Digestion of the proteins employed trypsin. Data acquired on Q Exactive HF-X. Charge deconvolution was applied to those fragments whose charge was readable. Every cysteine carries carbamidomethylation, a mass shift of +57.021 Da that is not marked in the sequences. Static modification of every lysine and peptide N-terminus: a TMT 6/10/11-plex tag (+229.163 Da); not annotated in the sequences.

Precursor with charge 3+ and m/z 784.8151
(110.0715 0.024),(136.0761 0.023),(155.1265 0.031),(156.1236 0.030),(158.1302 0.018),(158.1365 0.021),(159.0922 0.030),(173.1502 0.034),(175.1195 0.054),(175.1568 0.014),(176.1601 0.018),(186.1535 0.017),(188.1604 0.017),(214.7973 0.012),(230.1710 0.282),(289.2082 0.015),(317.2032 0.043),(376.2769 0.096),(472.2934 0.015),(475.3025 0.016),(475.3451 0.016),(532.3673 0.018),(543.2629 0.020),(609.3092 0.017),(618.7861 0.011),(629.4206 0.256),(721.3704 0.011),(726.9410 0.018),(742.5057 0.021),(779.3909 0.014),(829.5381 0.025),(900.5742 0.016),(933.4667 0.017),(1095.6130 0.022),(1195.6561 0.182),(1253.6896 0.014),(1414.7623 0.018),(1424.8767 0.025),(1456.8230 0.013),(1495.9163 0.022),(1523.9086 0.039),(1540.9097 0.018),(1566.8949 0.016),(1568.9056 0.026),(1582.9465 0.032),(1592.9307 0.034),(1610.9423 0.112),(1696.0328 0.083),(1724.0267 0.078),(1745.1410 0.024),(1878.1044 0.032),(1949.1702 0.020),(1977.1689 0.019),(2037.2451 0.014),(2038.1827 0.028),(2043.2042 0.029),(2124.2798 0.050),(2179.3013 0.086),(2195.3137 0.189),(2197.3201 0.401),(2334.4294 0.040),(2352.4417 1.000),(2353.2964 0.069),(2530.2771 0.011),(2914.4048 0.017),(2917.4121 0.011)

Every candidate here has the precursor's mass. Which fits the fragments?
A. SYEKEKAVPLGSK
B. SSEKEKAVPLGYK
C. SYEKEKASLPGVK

Option C. The b and y ions that match come to 10 for A, 4 for B and 16 for C.

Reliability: high, 99%
Peak labels: {"immonium Y": 136.0761, "intact tag": 230.1710, "a1": 289.2082, "b1": 317.2032, "y1": 376.2769, "y2": 475.3451, "y3": 532.3673, "b3": 609.3092, "y4": 629.4206, "b6 2+": 726.9410, "y5": 742.5057, "y6": 829.5381, "y7": 900.5742, "b5": 1095.6130, "a7": 1495.9163, "b7": 1523.9086, "a8": 1582.9465, "b8-H2O": 1592.9307, "b8": 1610.9423, "a9": 1696.0328, "b9": 1724.0267, "b11": 1878.1044, "a12": 1949.1702, "b12": 1977.1689, "precursor": 2352.4417}